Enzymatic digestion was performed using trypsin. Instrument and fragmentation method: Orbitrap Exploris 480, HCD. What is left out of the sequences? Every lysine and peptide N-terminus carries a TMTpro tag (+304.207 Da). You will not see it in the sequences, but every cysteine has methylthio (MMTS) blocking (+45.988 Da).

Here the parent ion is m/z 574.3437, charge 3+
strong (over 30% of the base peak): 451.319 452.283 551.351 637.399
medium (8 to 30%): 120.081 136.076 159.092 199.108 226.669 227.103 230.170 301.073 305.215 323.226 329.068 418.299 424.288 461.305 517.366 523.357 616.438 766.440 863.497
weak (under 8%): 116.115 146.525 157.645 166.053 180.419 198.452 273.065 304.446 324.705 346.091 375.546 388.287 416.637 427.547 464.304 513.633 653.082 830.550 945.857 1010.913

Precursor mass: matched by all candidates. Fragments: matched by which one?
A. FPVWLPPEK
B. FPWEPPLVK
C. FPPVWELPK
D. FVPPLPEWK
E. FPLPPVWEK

Candidate D. Matched b and y fragment ions: 2 for A, 2 for B, 2 for C, 6 for D and 3 for E.

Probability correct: 0.99
Assigned peaks:
* 120.081 = imm F
* 159.092 = imm W
* 199.108 = int(PE-CO)
* 227.103 = int(PE)
* 305.215 = whole tag
* 424.288 = a1
* 451.319 = y1
* 452.283 = b1
* 523.357 = a2
* 551.351 = b2
* 637.399 = y2
* 766.440 = y3
* 863.497 = y4